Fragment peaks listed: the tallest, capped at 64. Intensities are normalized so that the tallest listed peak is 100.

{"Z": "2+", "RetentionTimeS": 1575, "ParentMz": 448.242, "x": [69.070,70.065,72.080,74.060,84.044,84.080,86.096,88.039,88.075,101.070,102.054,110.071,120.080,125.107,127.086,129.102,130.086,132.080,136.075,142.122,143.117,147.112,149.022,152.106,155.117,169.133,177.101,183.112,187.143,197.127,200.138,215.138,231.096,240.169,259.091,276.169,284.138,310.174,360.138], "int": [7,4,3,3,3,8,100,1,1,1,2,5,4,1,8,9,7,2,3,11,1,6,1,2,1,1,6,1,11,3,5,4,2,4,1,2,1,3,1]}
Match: unidentified
Precursor neutral mass: 894.469 Da

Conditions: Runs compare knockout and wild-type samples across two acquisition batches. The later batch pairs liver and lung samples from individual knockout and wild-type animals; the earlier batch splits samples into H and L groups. Protease: trypsin. How were the ions fragmented? By HCD.